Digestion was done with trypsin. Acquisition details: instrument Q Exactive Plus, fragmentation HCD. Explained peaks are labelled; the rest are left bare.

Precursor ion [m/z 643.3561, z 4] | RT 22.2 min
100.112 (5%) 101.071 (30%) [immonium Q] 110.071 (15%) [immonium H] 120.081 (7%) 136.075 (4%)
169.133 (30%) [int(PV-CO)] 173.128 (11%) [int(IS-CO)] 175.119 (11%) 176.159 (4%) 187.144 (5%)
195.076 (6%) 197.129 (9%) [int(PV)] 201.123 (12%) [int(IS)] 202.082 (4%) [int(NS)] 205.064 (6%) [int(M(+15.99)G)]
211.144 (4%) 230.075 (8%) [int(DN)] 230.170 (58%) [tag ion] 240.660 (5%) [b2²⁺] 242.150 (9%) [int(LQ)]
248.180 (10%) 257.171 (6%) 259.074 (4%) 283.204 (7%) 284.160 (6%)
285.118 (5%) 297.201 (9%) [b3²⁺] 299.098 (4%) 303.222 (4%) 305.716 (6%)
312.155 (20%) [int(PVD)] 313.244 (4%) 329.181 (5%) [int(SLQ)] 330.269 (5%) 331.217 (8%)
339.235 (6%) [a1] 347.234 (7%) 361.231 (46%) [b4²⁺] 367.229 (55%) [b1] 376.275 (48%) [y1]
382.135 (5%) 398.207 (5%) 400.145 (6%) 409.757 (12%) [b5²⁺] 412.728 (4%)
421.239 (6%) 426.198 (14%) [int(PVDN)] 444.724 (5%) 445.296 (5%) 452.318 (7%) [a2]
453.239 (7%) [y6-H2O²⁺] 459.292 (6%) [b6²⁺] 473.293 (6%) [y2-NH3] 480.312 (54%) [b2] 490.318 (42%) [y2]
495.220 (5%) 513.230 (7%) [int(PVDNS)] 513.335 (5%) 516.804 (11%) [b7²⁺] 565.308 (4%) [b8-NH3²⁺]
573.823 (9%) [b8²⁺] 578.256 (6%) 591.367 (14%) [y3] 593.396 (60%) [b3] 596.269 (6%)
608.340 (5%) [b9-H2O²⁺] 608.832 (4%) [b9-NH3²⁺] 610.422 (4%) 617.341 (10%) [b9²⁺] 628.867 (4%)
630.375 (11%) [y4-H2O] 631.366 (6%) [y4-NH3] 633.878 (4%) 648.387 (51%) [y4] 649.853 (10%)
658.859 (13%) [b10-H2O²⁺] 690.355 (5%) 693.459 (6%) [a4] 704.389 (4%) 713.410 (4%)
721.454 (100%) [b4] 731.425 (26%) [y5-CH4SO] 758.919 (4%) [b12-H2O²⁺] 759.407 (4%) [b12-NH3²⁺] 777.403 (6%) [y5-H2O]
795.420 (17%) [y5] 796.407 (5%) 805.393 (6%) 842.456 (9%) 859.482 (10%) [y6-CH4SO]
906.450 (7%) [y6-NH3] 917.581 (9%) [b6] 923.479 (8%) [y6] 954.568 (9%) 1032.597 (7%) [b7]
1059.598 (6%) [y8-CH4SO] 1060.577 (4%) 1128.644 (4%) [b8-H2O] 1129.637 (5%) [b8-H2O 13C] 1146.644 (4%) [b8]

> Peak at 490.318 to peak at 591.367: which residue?
The separation is 101.049, consistent with threonine (T) at residue mass 101.048.

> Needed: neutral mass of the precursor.
2569.395 Da, calculated as (m/z − 1.00728) × 4.

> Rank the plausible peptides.
#1 (+229.16)-HILQPVDNSTISLQM(+15.99)GTNK(+229.16), 99%

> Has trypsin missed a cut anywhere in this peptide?
It has none.